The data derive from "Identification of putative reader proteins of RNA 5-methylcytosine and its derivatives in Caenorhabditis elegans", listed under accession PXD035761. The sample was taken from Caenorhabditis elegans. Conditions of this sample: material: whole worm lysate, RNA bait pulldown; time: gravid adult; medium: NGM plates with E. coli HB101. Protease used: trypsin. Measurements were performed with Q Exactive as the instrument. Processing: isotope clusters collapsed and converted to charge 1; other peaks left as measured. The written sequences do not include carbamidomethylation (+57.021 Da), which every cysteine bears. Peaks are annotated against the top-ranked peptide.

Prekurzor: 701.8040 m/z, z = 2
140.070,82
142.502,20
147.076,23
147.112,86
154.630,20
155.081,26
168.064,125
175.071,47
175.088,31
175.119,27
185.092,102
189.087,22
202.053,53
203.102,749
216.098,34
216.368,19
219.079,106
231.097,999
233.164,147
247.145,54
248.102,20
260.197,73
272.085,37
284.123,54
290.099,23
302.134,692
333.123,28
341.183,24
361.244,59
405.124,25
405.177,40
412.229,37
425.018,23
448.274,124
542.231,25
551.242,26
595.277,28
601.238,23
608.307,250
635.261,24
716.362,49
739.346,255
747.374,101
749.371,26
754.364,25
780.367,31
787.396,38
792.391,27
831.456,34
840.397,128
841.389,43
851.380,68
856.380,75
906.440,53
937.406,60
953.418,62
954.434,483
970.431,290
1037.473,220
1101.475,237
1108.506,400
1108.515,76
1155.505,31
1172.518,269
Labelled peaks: y1 = 147.112; internal-ST = 189.087; a2 = 203.102; internal-NT = 216.098; internal-AM[Oxidation] = 219.079; b2 = 231.097; y2 = 260.197; b3-H2O = 284.123; b3 = 302.134; internal-AM[Oxidation]N = 333.123; y3 = 361.244; y4 = 448.274; y9-H2O++ = 542.231; y9++ = 551.242; y5 = 608.307; y6 = 739.346; y7 = 840.397; y8-NH3 = 937.406; y8 = 954.434; y9-CH4SO = 1037.473; y9 = 1101.475; y10-CH4SO = 1108.515; y10 = 1172.518
Sequence: TEAM[Oxidation]NTMCSTLK (confidence 99%)
Elemental formula: C54H95N15O22S3
Precursor error: -0.3 ppm
Matched intensity: 67%
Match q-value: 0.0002
From protein: Acetyl-CoA carboxylase (pod-2, H2L0M0)
Precursor neutral mass: 1401.593 Da
Order taken from the database: T1-E2